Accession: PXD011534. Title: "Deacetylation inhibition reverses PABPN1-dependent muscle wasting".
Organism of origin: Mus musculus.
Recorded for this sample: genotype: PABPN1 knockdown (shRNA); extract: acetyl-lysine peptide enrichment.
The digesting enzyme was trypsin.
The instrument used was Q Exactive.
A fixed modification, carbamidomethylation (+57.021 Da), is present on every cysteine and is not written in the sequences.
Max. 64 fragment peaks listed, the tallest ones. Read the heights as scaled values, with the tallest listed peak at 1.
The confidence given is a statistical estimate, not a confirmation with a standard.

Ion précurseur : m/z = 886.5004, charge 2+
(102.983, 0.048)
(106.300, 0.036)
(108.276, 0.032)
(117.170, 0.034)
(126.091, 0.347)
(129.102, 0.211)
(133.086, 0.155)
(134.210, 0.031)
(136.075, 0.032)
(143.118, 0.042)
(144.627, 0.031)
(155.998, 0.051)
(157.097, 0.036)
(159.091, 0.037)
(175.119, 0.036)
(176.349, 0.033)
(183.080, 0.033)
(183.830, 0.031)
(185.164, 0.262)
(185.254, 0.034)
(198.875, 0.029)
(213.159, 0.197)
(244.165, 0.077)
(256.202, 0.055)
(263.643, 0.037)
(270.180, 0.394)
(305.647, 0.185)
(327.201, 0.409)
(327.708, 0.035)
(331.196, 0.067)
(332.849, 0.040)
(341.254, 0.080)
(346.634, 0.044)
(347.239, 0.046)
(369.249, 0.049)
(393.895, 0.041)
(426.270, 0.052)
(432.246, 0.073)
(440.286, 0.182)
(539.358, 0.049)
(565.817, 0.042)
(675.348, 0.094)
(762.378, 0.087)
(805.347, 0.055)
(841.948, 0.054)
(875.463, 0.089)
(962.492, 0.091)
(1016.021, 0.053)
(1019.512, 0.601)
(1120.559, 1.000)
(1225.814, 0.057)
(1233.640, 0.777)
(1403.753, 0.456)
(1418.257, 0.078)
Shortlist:
#1 VIGVK(ac)LTGSLSGWTSPK (0.99)
Chemical formula: C81H134N20O24
Precursor mass error: -1.0 ppm
Bond coverage: 13 of 16
Protein: Aconitate hydratase, mitochondrial (Aco2, Q99KI0)
Precursor neutral mass: 1770.986 Da
Order not fixed by the main ion series: V1-I2, G12-W13, P16-K17
Fragment assignments: imm. K(ac)-17 at 126.091 | y1-18 at 129.102 | imm. K(ac) at 143.118 | int. GV at 157.097 | imm. W at 159.091 | a2 at 185.164 | b2 at 213.159 | y2 at 244.165 | b3 at 270.180 | int. GVK(ac) at 327.201 | y3 at 331.196 | a4 at 341.254 | b4 at 369.249 | y4 at 432.246 | int. IGVK(ac) at 440.286 | b5 at 539.358 | y6 at 675.348 | y7 at 762.378 | y8 at 875.463 | y9 at 962.492 | y10 at 1019.512 | y11 at 1120.559 | y12 at 1233.640 | y13 at 1403.753